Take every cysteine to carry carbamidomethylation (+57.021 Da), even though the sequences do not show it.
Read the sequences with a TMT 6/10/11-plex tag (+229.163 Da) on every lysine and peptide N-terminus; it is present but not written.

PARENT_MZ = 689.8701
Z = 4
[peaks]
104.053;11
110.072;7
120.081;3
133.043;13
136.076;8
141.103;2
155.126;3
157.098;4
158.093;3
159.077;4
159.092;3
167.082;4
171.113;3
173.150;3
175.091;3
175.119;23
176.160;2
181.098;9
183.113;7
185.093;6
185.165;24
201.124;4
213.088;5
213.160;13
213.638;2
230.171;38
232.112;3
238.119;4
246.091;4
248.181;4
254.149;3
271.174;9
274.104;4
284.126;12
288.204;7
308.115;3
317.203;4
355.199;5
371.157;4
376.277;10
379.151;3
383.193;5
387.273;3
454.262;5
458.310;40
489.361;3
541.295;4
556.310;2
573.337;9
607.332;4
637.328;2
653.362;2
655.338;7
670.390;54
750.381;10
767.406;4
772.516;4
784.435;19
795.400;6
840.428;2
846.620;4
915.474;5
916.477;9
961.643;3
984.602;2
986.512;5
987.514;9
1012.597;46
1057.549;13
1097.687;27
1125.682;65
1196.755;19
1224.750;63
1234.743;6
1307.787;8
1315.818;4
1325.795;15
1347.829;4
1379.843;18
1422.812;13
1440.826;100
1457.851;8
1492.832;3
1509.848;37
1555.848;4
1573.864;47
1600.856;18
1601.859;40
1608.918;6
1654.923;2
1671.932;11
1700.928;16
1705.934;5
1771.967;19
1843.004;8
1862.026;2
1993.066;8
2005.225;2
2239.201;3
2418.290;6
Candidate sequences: {"SHSNKLVTDCVAAMNPDAVLR": "99%"}
PTMs: only the fixed ones
Molecular formula: C111[13C]8H200N32[15N]2O36S2
Precursor error: -0.1 ppm
Share of listed intensity explained: 65%
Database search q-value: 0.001
Protein match: 3'(2'),5'-bisphosphate nucleotidase 1 (BPNT1, O95861)
Residues: 197-217
Protein's organism: Homo sapiens
Precursor neutral mass: 2755.451 Da
Residues the ladder does not order: none
Ions assigned: {"b9": 1440.83, "b6": 1125.68, "b7": 1224.75, "y6": 670.39, "b5": 1012.60, "y4": 458.31, "whole tag": 230.17, "a6": 1097.69, "int(LV-CO)": 185.17, "y1": 175.12, "y7": 784.44, "a7": 1196.76, "b10": 1600.86, "b8": 1325.80, "Imm-C(cam)": 133.04, "int(LV)": 213.16, "y10": 1057.55, "b9-H2O": 1422.81, "int(PDA)": 284.13, "Imm-M": 104.05, "y5": 573.34, "y2-NH3": 271.17, "b8-H2O": 1307.79, "int(VT-H2O)": 183.11, "y2": 288.20, "Imm-H": 110.07, "b4": 655.34, "int(PD-CO)": 185.09, "y9": 986.51, "b2": 454.26, "int(PDAV)": 383.19, "y8": 915.47, "int(PD)": 213.09, "int(VT)": 201.12, "y7-NH3": 767.41, "b1": 317.20, "int(MN)": 246.09, "b3": 541.30, "y3": 387.27, "y1-NH3": 158.09, "int(VA)": 171.11, "y5-NH3": 556.31, "b4-H2O": 637.33, "a5": 984.60, "y6-NH3": 653.36}

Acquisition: Sample organism: Homo sapiens. The sample: strain: iPSC line with NKX2-1 GFP and SFTPC tdTomato reporters; material: iPSC-derived alveolar epithelial type 2 cells; genotype: doxycycline-inducible KRAS G12D in AAVS1; extract: whole proteome; tmt mix: doxycycline vs vehicle. Protease: trypsin. The instrument in this experiment was Q Exactive HF-X. Where isotope peaks gave a fragment's charge, it was converted to its singly charged m/z.